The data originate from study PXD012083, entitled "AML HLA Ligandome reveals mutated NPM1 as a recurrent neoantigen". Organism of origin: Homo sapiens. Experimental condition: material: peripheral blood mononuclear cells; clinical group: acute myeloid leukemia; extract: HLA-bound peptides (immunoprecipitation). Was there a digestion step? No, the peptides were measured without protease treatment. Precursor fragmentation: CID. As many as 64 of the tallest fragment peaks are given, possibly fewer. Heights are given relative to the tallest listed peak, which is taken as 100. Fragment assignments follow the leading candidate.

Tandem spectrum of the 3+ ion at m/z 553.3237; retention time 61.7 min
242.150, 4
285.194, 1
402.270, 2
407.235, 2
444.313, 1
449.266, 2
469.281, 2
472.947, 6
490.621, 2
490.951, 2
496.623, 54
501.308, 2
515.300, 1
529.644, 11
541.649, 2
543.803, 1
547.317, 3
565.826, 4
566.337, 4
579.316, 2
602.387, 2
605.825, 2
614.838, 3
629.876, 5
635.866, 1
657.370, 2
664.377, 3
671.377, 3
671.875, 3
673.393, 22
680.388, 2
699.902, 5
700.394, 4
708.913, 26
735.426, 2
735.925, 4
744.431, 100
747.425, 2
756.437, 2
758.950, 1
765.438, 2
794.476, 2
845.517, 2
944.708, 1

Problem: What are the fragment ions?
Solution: 402.27 is y4 | 602.39 is y6 | 845.52 is y9 | 501.31 is y10^2+ | 565.83 is y11^2+ | 629.88 is y12^2+ | 673.39 is y13^2+ | 708.91 is y14^2+ | 472.95 is y14^3+ | 744.43 is y15^2+ | 496.62 is y15^3+ | 529.64 is y16^3+ | 242.15 is b3 | 407.24 is b8^2+ | 664.38 is b14^2+ | 699.90 is b15^2+ | 756.44 is b16^2+ | 700.39 is y14-NH3^2+ | 735.43 is y15-H2O^2+ | 735.93 is y15-NH3^2+ | 747.43 is b16-H2O^2+ | 547.32 is precursor-H2O^3+

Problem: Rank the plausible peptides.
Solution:
1) AVAASKERSGVSLAALK: almost certain